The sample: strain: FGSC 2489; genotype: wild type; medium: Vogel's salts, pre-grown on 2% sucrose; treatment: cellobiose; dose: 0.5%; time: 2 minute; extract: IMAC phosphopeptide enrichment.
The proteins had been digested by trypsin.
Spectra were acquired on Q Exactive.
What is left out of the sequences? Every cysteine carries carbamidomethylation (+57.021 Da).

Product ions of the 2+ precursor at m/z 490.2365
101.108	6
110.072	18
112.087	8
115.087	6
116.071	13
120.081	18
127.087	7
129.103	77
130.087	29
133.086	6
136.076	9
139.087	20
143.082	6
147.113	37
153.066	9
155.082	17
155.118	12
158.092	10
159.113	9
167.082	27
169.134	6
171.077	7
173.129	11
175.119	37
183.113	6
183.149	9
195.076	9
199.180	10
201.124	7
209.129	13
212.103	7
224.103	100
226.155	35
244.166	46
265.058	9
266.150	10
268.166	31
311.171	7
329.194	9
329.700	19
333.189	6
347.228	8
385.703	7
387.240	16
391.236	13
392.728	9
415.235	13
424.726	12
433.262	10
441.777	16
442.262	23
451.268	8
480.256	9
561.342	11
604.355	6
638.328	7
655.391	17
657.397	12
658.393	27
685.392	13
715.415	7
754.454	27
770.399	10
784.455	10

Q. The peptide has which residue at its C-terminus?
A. K (lysine).

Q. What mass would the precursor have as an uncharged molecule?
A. 978.458 Da; that is (m/z − 1.00728) times 2.

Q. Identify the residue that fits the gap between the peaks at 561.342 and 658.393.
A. The gap amounts to 97.051; the matching residue is proline (P) at residue mass 97.053.

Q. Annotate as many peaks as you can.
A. y1 at 147.113, y2 at 244.166, y3 at 391.236, y5 at 561.342, y6 at 658.393, y6 2+ at 329.700, y7 at 715.415, b2 at 265.058, y1-H2O at 129.103, y1-NH3 at 130.087, y2-H2O at 226.155, b2-H3PO4 at 167.082, b3-H3PO4 at 224.103, b7-H3PO4 at 638.328, int. GPG at 212.103, int. PGL at 268.166, int. PGLF at 415.235, imm(K) at 101.108, imm(F) at 120.081

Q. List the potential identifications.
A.
1. S(ph)PGPGLFPK (confidence 99%)

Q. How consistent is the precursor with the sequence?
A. The expected m/z is 490.2361, making the error +0.9 ppm.

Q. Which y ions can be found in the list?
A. y1, y2, y3, y5, y6 and y7.

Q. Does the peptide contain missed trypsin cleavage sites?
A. The peptide contains none.